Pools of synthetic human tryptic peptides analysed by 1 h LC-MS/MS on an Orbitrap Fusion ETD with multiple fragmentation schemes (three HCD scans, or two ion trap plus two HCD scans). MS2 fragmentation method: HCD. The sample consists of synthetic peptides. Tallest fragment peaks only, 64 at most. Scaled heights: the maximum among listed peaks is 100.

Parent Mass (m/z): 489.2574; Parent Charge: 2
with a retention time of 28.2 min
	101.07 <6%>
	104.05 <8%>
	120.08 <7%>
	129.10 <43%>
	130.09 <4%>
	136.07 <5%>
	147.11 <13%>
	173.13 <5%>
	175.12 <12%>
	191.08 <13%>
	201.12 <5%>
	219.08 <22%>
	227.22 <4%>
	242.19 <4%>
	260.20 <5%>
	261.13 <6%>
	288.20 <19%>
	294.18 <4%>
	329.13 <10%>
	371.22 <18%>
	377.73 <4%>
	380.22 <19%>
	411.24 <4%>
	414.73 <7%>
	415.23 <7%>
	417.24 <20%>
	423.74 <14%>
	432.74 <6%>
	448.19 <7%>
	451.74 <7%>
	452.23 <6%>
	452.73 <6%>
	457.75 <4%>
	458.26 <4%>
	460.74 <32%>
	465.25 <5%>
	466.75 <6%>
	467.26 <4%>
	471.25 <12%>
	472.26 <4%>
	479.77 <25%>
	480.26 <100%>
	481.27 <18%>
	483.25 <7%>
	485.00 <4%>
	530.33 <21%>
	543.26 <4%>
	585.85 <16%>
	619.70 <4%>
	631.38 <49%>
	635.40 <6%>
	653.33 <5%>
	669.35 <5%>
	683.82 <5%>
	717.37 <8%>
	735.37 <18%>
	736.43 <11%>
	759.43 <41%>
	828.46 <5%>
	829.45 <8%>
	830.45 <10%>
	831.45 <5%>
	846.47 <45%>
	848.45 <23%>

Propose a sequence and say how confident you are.
MSQTLEIR
Estimated confidence: very high

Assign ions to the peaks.
175.12 (y1), 288.20 (y2), 417.24 (y3), 530.33 (y4), 631.38 (y5), 759.43 (y6), 380.22 (y6^2), 846.47 (y7), 423.74 (y7^2), 219.08 (b2), 448.19 (b4), 371.22 (y6-H2O^2), 828.46 (y7-H2O), 414.73 (y7-H2O^2), 329.13 (b3-H2O), 543.26 (b5-H2O), 191.08 (a2), 101.07 (immonium Q), 104.05 (immonium M), 415.23 (y7-H2O^2 13C)

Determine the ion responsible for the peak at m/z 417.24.
Peak at m/z 417.24, assigned y3: the last 3 residues (EIR), charge 1+.

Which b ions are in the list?
b2 and b4.

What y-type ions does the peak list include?
y1, y2, y3, y4, y5, y6 and y7.

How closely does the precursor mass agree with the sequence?
From the calculated m/z, 489.2579, an error of -0.9 ppm follows.